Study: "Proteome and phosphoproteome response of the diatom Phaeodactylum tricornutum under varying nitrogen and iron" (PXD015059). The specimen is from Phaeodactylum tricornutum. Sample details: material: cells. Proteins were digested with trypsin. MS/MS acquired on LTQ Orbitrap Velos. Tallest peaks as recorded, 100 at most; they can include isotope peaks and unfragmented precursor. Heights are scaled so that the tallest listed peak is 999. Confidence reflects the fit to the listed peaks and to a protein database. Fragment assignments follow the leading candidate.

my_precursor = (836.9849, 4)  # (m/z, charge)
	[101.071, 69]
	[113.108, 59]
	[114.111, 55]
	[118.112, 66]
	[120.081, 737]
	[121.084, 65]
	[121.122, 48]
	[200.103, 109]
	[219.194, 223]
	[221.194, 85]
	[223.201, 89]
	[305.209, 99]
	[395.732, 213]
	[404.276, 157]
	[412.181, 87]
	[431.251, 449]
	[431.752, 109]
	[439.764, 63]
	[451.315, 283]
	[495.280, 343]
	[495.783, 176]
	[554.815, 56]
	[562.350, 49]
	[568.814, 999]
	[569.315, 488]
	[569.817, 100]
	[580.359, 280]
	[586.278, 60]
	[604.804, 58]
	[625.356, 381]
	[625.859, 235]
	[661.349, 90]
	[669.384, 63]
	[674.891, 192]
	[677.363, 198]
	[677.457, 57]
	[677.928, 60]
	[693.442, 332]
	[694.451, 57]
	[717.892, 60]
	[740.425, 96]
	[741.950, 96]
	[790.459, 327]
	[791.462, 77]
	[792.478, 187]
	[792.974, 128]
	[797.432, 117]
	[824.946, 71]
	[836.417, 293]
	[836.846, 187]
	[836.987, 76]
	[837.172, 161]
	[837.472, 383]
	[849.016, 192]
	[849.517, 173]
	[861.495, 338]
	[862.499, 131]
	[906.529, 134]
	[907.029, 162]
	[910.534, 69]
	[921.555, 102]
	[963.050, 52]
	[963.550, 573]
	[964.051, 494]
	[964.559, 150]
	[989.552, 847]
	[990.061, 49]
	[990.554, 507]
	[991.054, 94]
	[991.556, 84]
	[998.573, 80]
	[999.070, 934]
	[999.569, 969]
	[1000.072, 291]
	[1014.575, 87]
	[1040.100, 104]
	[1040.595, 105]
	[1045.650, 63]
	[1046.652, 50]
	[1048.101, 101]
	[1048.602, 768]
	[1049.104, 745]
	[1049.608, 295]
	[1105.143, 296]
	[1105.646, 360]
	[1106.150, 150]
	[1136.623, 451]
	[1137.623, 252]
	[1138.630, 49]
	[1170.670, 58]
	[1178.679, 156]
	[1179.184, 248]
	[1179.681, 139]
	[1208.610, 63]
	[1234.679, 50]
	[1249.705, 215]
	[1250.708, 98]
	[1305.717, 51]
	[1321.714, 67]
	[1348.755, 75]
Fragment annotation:
101.071 imm. Q
113.108 reporter
114.111 reporter
118.112 reporter
121.122 reporter
200.103 internal AQ
305.209 whole tag
404.276 b(1)
451.315 y(1)
562.350 b(3)
580.359 y(2)
693.442 y(3)
694.451 y(3) iso1
741.950 y(7)^2
790.459 b(5)
791.462 b(5) iso1
792.478 y(8)^2
792.974 y(8)^2 iso1
849.016 y(9)^2
849.517 y(9)^2 iso1
861.495 b(6)
862.499 b(6) iso1
906.529 y(10)^2
907.029 y(10)^2 iso1
921.555 y(5)
963.550 y(11)^2
964.051 y(11)^2 iso1
964.559 y(11)^2 iso2
989.552 b(7)
990.554 b(7) iso1
991.556 b(7) iso2
999.070 y(12)^2
999.569 y(12)^2 iso1
1000.072 y(12)^2 iso2
1048.602 y(13)^2
1049.104 y(13)^2 iso1
1049.608 y(13)^2 iso2
1105.143 y(14)^2
1105.646 y(14)^2 iso1
1106.150 y(14)^2 iso2
1136.623 b(8)
1137.623 b(8) iso1
1138.630 b(8) iso2
1178.679 y(15)^2
1179.184 y(15)^2 iso1
1179.681 y(15)^2 iso2
1249.705 b(9)
1250.708 b(9) iso1
First choice: (itraq8)-VTGDLAQFLVANDLTEK(itraq8)EVIEK(itraq8), 0.99
Modified residues: an iTRAQ 8-plex tag on the N-terminus, an iTRAQ 8-plex tag on K17 and an iTRAQ 8-plex tag on K22; Chemical formula: C129[13C]21H250N35[15N]3O46; Matched intensity: 61%; Cleavages seen: 17 of 21; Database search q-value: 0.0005; Species: Phaeodactylum tricornutum; Residues the ladder does not order: T2-G3, D4-L5, E16-K17, E18-V19